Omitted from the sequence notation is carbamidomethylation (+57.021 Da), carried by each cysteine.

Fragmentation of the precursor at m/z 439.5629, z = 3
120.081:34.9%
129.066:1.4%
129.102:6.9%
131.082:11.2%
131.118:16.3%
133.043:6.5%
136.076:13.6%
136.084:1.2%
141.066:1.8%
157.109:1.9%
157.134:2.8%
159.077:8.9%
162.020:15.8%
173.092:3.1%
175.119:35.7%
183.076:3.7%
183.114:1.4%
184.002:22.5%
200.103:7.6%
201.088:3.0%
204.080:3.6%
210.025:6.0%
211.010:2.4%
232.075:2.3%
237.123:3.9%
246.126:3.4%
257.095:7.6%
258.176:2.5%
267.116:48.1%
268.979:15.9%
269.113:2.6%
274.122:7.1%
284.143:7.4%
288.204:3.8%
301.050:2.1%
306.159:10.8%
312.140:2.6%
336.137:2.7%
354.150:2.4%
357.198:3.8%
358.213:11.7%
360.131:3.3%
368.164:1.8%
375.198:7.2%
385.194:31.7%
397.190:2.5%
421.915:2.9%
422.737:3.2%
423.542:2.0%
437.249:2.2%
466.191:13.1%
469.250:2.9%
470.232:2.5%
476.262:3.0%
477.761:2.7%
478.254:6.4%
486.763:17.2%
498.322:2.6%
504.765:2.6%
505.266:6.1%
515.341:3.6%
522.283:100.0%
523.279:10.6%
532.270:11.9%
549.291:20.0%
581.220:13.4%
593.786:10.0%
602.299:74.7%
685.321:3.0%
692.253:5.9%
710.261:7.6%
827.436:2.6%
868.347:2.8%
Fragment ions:
* 175.119 = y1 +R
* 515.341 = y4 +ALR
* 258.176 = y4(2+)
* 358.213 = y6(2+) +AE
* 422.737 = y7(2+) +E
* 486.763 = y8(2+) +Q
* 522.283 = y9(2+) +A
* 602.299 = y10(2+) +C
* 274.122 = b2 +LC
* 157.109 = y1-H2O
* 827.436 = y7-NH3
* 477.761 = y8-H2O(2+)
* 478.254 = y8-NH3(2+)
* 593.786 = y10-NH3(2+)
* 246.126 = a2
* 360.131 = int. CAQ
* 133.043 = C(cam) immonium
Leading candidate: LCAQEAEALRR 99%
Mods: only the fixed ones; Formula: C53H93N19O18S; Monoisotopic mass: 1315.6667 Da; Error: +0.2 ppm; Intensity explained: 40%; Bonds covered: 7 of 10; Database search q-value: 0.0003; Protein match: Synemin (SYNM, O15061); Location: 229-239

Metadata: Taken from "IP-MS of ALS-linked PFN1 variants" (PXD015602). Sampled organism(s): Homo sapiens. The proteins were cleaved with trypsin. Which instrument and fragmentation? Q Exactive and HCD.